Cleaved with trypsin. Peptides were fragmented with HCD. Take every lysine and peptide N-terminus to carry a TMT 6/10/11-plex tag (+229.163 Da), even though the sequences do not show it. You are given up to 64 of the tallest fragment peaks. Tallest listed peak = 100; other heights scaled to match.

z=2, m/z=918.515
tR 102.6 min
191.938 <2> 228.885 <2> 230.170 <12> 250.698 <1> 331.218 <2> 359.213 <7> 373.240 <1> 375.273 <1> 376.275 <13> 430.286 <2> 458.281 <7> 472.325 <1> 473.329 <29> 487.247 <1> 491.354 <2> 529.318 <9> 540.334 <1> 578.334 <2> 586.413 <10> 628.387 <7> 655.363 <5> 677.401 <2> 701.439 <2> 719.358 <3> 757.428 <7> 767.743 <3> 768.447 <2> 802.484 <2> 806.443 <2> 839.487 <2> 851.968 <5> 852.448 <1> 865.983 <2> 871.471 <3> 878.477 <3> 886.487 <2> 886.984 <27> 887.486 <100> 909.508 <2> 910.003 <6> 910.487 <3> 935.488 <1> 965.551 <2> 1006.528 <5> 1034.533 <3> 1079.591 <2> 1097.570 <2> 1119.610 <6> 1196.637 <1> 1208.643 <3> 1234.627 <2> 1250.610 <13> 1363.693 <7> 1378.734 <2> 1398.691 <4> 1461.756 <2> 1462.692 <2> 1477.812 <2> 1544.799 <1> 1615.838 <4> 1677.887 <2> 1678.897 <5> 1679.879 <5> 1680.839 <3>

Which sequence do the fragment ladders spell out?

Precursor m/z = 918.515, charge = 2+, neutral mass = 1835.015 Da.

y series, read from the C-terminus, beginning at water plus a proton (19.018):
y1 376.275: +357.257 = K(+229.16)
y2 473.329: +97.054 = P
y3 586.413: +113.084 = L/I
y4 701.439: +115.026 = D
y5 802.484: +101.045 = T
y6 965.551: +163.067 = Y
y7 1079.591: +114.040 = N
y8 1208.643: +129.052 = E
y10 1378.734: +170.091 = perhaps A + V, or G + L/I (order unknown)
y11 1477.812: +99.078 = V
Whole peptide (MH+) minus the last y ion: 358.21 = E with the terminal +229.16

Series: b; read from: N-terminus; start: a proton (1.007):
b1 359.213: +358.206 = E with the terminal +229.16
b2 458.281: +99.068 = V
b3 529.318: +71.037 = A
b4 628.387: +99.069 = V
b5 757.428: +129.041 = E
b6 871.471: +114.043 = N
b7 1034.533: +163.062 = Y
b9 1250.610: +216.077 = perhaps C + L/I, or D + T, or E + S (order unknown)
b10 1363.693: +113.083 = L/I
From the last b ion to the whole peptide (MH+, less water): 454.32 = perhaps K(+229.16) + P (order unknown)

The sequence assigned to this spectrum is EVAVENYTDIPK, and its computed mass is 1835.008 Da. The steps do not tell L from I, so the letters chosen there are not shown by the ladders.

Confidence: confident
Peak assignments: 376.275 y1 +K, 473.329 y2 +P, 586.413 y3 +I, 701.439 y4 +D, 802.484 y5 +T, 965.551 y6 +Y, 1079.591 y7 +N, 1208.643 y8 +E, 1378.734 y10 +AV, 1477.812 y11 +V, 359.213 b1 +E, 458.281 b2 +V, 529.318 b3 +A, 628.387 b4 +V, 757.428 b5 +E, 871.471 b6 +N, 1034.533 b7 +Y, 1250.610 b9 +TD, 1363.693 b10 +I, 331.218 a1, 430.286 a2, 909.508 precursor-H2O²⁺, 910.003 precursor-NH3²⁺, 230.170 whole tag